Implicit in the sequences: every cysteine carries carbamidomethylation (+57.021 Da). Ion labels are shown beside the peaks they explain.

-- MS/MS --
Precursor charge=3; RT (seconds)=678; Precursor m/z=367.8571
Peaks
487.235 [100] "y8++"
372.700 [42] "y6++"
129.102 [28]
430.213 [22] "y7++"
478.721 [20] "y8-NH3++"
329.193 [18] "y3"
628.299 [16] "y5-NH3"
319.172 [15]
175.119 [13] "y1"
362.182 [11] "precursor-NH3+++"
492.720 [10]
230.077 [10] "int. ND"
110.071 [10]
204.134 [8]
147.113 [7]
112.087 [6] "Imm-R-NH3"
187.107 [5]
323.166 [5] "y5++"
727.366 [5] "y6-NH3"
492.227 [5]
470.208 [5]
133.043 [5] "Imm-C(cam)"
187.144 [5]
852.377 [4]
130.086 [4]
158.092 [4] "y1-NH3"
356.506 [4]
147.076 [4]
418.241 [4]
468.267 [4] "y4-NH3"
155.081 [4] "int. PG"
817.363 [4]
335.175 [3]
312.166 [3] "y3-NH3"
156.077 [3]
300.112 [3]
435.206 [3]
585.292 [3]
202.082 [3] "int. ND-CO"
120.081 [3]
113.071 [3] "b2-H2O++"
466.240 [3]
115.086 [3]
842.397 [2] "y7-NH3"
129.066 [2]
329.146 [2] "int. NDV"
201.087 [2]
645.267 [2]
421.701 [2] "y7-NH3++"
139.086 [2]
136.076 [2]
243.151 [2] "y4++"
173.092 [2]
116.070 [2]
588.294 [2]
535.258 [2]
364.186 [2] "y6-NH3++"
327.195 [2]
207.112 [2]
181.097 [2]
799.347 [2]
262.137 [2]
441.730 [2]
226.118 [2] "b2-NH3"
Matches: {"KNDVCRPGR": "confident"}
PTMs: only the fixed ones
Elemental formula: C43H76N18O14S
Calculated mass: 1100.5509 Da
Error: -1.3 ppm
Backbone bonds with an ion: 7 of 8
Order not shown by the fragments: P7-G8

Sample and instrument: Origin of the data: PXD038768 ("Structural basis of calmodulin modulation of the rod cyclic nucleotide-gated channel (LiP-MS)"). The sample originates from Bos taurus. The digestion used trypsin. Instrument: Orbitrap Exploris 480 (fragmentation by HCD).